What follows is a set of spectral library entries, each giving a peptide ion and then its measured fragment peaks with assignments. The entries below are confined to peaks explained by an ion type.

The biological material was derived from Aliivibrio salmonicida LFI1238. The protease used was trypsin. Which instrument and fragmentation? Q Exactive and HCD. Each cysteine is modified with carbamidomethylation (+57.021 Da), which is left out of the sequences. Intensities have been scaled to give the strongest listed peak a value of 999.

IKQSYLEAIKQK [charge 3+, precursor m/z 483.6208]
#1 101.071 | 51 "Q immonium"
#2 102.055 | 67 "E immonium"
#3 129.102 | 999 "y1-H2O"
#4 130.086 | 155 "y1-NH3"
#5 136.076 | 178 "Y immonium"
#6 147.113 | 234 "y1"
#7 242.186 | 71 "b2"
#8 257.161 | 72 "y2-H2O"
#9 258.145 | 70 "y2-NH3"
#10 275.171 | 68 "y2"
#11 294.198 | 27 "y5²⁺"
#12 379.160 | 31 "internal QSY"
#13 385.256 | 28 "y3-H2O"
#14 403.265 | 75 "y3"
#15 516.351 | 50 "y4"
#16 587.387 | 87 "y5"
#17 595.333 | 57 "y10-H2O²⁺"
#18 595.829 | 78 "y10-NH3²⁺"
#19 620.339 | 41 "b5"
#20 716.431 | 81 "y6"
#21 829.512 | 39 "y7"
P(correct): 0.99

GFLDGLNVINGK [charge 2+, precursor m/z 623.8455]
#1 86.097 | 999 "L/I immonium"
#2 87.056 | 64 "N immonium"
#3 120.081 | 510 "F immonium"
#4 129.102 | 133 "y1-H2O"
#5 130.086 | 68 "y1-NH3"
#6 147.113 | 126 "y1"
#7 177.102 | 459 "a2"
#8 185.165 | 62 "internal VI-CO"
#9 186.124 | 145 "y2-H2O"
#10 201.123 | 67 "internal LD-CO"
#11 204.134 | 74 "y2"
#12 205.097 | 244 "b2"
#13 213.160 | 34 "internal VI"
#14 214.118 | 60 "internal NV"
#15 228.134 | 29 "internal LN"
#16 229.118 | 72 "internal LD"
#17 285.156 | 33 "internal GLN"
#18 286.139 | 37 "internal LDG"
#19 301.150 | 40 "y3-NH3"
#20 318.177 | 157 "b3"
#21 384.224 | 28 "internal GLNV"
#22 431.261 | 86 "y4"
#23 530.328 | 33 "y5"
#24 644.372 | 72 "y6"
#25 814.477 | 63 "y8"
#26 929.505 | 71 "b9"
P(correct): 0.99

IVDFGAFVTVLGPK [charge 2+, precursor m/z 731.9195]
#1 120.081 | 357 "F immonium"
#2 127.087 | 26 "internal GP-CO"
#3 129.102 | 108 "y1-H2O"
#4 130.086 | 69 "y1-NH3"
#5 143.118 | 26 "internal LG-CO"
#6 147.113 | 91 "y1"
#7 155.081 | 33 "internal GP"
#8 171.113 | 26 "internal LG"
#9 173.128 | 40 "internal VT-CO"
#10 185.165 | 999 "a2"
#11 201.123 | 67 "internal VT"
#12 205.097 | 49 "internal FG"
#13 213.160 | 345 "b2"
#14 215.103 | 44 "internal VD"
#15 226.155 | 25 "y2-H2O"
#16 235.108 | 155 "internal DF-CO"
#17 244.166 | 92 "y2"
#18 263.102 | 88 "internal DF"
#19 276.134 | 88 "internal FGA"
#20 301.187 | 254 "y3"
#21 320.124 | 121 "internal DFG"
#22 328.187 | 330 "b3"
#23 375.203 | 28 "internal GAFV"
#24 391.161 | 112 "internal DFGA"
#25 414.271 | 187 "y4"
#26 447.260 | 32 "internal FVTV"
#27 513.340 | 61 "y5"
#28 614.387 | 130 "y6"
#29 713.455 | 104 "y7"
#30 860.524 | 181 "y8"
#31 931.561 | 88 "y9"
#32 988.583 | 189 "y10"
#33 1135.651 | 75 "y11"
#34 1250.679 | 179 "y12"
P(correct): 0.99

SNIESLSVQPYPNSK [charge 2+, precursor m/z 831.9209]
#1 129.102 | 55 "y1-H2O"
#2 130.086 | 28 "y1-NH3"
#3 136.076 | 33 "Y immonium"
#4 147.113 | 39 "y1"
#5 173.128 | 29 "internal SL-CO"
#6 174.087 | 41 "a2"
#7 185.056 | 77 "b2-NH3"
#8 187.108 | 28 "internal SV"
#9 200.139 | 29 "internal NI-CO"
#10 201.123 | 28 "internal SL"
#11 202.082 | 958 "b2"
#12 212.103 | 85 "internal PN"
#13 215.138 | 35 "internal IE-CO"
#14 216.134 | 33 "y2-H2O"
#15 228.134 | 56 "internal NI"
#16 234.144 | 121 "y2"
#17 243.134 | 109 "internal IE"
#18 261.123 | 34 "internal PY"
#19 287.171 | 71 "a3"
#20 297.155 | 31 "b3-H2O"
#21 298.140 | 44 "b3-NH3"
#22 299.134 | 81 "internal PNS"
#23 312.155 | 74 "internal IES-H2O"
#24 315.166 | 277 "b3"
#25 330.165 | 54 "internal IES"
#26 331.160 | 39 "y3-NH3"
#27 348.187 | 73 "y3"
#28 357.176 | 26 "internal NIE"
#29 426.198 | 25 "b4-H2O"
#30 427.181 | 41 "b4-NH3"
#31 427.229 | 84 "y4-H2O"
#32 428.212 | 103 "y4-NH3"
#33 444.209 | 66 "b4"
#34 445.240 | 999 "y4"
#35 513.230 | 47 "b5-H2O"
#36 531.241 | 51 "b5"
#37 608.304 | 97 "y5"
#38 626.314 | 58 "b6-H2O"
#39 705.355 | 559 "y6"
#40 815.404 | 72 "y7-H2O"
#41 816.388 | 281 "y7-NH3"
#42 932.482 | 70 "y8"
#43 1019.515 | 212 "y9"
#44 1132.600 | 52 "y10"
#45 1219.631 | 105 "y11"
#46 1348.674 | 56 "y12"
P(correct): 0.99

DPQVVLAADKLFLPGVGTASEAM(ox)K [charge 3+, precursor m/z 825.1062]
#1 185.092 | 134 "a2"
#2 185.128 | 84 "internal LA"
#3 200.139 | 80 "internal QV-CO"
#4 213.087 | 120 "b2"
#5 213.160 | 86 "internal VL"
#6 226.118 | 389 "internal PQ"
#7 228.134 | 86 "internal QV"
#8 244.129 | 102 "internal DK"
#9 254.150 | 193 "internal PGV"
#10 294.148 | 133 "y2"
#11 301.187 | 105 "y3-CH4SO"
#12 311.171 | 97 "internal PGVG"
#13 323.135 | 169 "b3-H2O"
#14 325.187 | 261 "internal PQV"
#15 341.145 | 633 "b3"
#16 365.185 | 149 "y3"
#17 412.219 | 213 "a4"
#18 424.255 | 120 "internal PQVV"
#19 440.214 | 765 "b4"
#20 500.259 | 223 "y11-CH4SO²⁺"
#21 502.340 | 83 "internal KLFL"
#22 517.262 | 120 "y5-CH4SO"
#23 523.253 | 112 "y11-H2O²⁺"
#24 532.258 | 513 "y11²⁺"
#25 539.282 | 525 "b5"
#26 581.260 | 160 "y5"
#27 652.297 | 125 "y6"
#28 652.366 | 247 "b6"
#29 723.404 | 287 "b7"
#30 746.368 | 356 "y8-CH4SO"
#31 753.344 | 103 "y7"
#32 776.429 | 109 "b8-H2O"
#33 794.440 | 171 "b8"
#34 810.366 | 406 "y8"
#35 845.437 | 96 "y9-CH4SO"
#36 902.458 | 182 "y10-CH4SO"
#37 909.441 | 103 "y9"
#38 966.456 | 230 "y10"
#39 999.511 | 753 "y11-CH4SO"
#40 1045.497 | 86 "y11-H2O"
#41 1063.509 | 999 "y11"
#42 1112.595 | 81 "y12-CH4SO"
#43 1150.646 | 227 "b11"
#44 1176.594 | 98 "y12"
#45 1297.714 | 219 "b12"
#46 1323.665 | 114 "y13"
#47 1410.800 | 115 "b13"
P(correct): 0.99